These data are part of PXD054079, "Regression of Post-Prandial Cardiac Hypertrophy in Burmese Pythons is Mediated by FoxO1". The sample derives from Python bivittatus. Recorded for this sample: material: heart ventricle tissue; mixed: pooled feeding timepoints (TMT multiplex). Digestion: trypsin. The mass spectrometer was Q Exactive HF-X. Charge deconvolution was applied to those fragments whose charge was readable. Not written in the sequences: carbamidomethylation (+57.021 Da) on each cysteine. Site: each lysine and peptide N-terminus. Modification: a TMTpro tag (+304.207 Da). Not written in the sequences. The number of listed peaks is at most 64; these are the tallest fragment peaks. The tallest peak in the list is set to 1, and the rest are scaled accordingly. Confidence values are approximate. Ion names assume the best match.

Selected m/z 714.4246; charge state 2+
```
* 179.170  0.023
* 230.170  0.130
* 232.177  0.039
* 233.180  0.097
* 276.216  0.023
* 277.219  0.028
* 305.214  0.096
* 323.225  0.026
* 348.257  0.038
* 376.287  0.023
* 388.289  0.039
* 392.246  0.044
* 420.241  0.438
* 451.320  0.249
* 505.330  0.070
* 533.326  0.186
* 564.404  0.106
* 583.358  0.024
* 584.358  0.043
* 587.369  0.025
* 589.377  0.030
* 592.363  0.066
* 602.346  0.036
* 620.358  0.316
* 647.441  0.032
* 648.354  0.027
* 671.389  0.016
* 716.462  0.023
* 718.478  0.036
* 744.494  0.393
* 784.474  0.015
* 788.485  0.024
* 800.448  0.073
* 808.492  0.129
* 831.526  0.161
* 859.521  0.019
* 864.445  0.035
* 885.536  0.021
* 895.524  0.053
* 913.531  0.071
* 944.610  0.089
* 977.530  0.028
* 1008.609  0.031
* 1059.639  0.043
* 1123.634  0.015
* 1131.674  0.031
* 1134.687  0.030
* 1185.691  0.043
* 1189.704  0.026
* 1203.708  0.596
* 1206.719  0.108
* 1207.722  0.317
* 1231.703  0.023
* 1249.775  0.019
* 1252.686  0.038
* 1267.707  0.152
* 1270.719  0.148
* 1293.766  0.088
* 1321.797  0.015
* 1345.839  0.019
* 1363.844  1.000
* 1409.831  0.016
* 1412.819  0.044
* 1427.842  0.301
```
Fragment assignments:
m/z 451.32: y1 +K
m/z 564.40: y2 +L
m/z 808.49: y4 +PM[+15.9949]
m/z 895.52: y5 +S
m/z 1008.61: y6 +I
m/z 420.24: b1 +D
m/z 533.33: b2 +I
m/z 620.36: b3 +S
m/z 864.45: b5 +PM[+15.9949]
m/z 977.53: b6 +L
m/z 647.44: y3-CH4SO
m/z 744.49: y4-CH4SO
m/z 831.53: y5-CH4SO
m/z 944.61: y6-CH4SO
m/z 602.35: b3-H2O
m/z 800.45: b5-CH4SO
m/z 913.53: b6-CH4SO
m/z 392.25: a1
m/z 505.33: a2
m/z 592.36: a3
m/z 1427.84: precursor
m/z 305.21: whole tag
Peptide call: DISPM[+15.9949]LK
Probability: 99%
Elemental formula: C51[13C]14H112N10[15N]4O18S | Theoretical neutral mass: 1426.8351 Da | Intensity explained: 46% | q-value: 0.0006 | Protein: Adenine phosphoribosyltransferase (APRT, A0A9F2WL24) | Position in protein: 18-24 | Neutral mass: 1426.835 Da | Residues whose order the peaks leave open: P4-M5